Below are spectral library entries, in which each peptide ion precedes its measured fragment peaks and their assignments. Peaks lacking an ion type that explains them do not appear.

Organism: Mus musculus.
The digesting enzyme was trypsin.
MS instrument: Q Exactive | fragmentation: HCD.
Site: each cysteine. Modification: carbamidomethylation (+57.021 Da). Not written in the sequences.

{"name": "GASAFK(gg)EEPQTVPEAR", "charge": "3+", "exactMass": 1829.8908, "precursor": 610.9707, "productMz": [1155.56, 934.42, 897.48, 800.42, 672.37, 648.30, 571.32, 501.23, 472.25, 455.22, 449.24, 390.21, 269.12, 246.16, 236.63, 226.12, 216.10, 198.09, 175.12, 129.07], "height": [7, 7, 30, 6, 48, 7, 15, 6, 100, 7, 16, 5, 7, 28, 8, 17, 12, 14, 4, 14], "label": ["y10+", "b8+", "y8+", "y7+", "y6+", "int(FK(gg)EE)", "y5+", "int(K(gg)EE)", "y4+", "y4-NH3+", "y8++", "int(FK(gg))", "b4-H2O+", "y2+", "y4++", "int(PQ)", "b3+", "b3-H2O+", "y1+", "b2+"]}
Estimated confidence: very high, 99%

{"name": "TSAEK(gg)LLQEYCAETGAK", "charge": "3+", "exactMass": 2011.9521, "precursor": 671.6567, "productMz": [1382.66, 1269.57, 1156.49, 1139.47, 1028.43, 912.94, 899.39, 857.47, 812.91, 744.39, 736.33, 576.30, 569.75, 505.26, 469.31, 443.23, 376.22, 356.23, 275.17, 242.15, 242.11, 200.14, 189.09, 171.08, 161.09, 147.11], "height": [9, 32, 35, 10, 75, 9, 72, 14, 8, 33, 100, 62, 13, 31, 14, 22, 43, 7, 23, 12, 14, 9, 47, 30, 52, 11], "label": ["y12+", "y11+", "y10+", "y10-NH3+", "y9+", "y15++", "y8+", "b7+", "y13++", "b6+", "y7+", "y6+", "y10-H2O++", "y5+", "int(K(gg)LL)", "int(AEK(gg))", "y4+", "int(K(gg)L)", "y3+", "int(LQ)", "b3-H2O+", "y2-H2O+", "b2+", "b2-H2O+", "a2+", "y1+"]}
Estimated confidence: very high, 99%